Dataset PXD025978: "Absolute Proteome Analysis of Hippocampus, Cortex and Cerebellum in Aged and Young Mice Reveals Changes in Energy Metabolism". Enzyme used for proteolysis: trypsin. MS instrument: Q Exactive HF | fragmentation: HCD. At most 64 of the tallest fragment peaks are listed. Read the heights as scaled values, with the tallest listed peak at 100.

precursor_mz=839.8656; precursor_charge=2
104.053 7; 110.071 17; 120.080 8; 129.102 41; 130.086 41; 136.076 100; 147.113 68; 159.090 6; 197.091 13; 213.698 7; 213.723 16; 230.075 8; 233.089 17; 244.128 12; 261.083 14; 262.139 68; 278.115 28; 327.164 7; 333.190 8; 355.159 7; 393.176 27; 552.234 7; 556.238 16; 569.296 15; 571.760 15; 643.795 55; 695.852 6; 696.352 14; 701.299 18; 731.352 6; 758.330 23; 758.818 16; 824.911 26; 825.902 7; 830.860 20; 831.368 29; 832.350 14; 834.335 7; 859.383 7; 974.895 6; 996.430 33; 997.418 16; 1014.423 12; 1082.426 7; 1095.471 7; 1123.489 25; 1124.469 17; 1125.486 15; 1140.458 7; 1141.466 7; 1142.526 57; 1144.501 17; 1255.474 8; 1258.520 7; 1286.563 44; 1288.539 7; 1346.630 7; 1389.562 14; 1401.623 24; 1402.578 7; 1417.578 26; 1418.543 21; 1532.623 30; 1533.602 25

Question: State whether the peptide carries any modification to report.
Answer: No modifications to list.

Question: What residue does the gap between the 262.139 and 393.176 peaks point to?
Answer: Between the peaks lies a gap of 131.037, matching methionine (M), for which the residue mass is 131.040.

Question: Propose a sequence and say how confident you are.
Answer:
- YNDGSPGREFYMDK (very high, 99%)

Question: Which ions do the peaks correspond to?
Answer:
mz,ion
104.053,imm. M
120.080,imm. F
129.102,y1-H2O
130.086,y1-NH3
136.076,imm. Y
147.113,y1
230.075,internal-ND
244.128,y2-H2O
261.083,b2-NH3
262.139,y2
278.115,b2
393.176,y3
556.238,y4
571.760,y9++
643.795,y11++
701.299,y12++
758.330,y13++
830.860,prec-H2O++
831.368,prec-H2O++ isotope
832.350,y6
1123.489,b10
1125.486,y9-NH3
1142.526,y9
1286.563,b11
1401.623,y12
1417.578,b12
1532.623,b13

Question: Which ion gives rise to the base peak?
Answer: The peak at m/z 136.076 comes from imm. Y, that is, the immonium ion of tyrosine.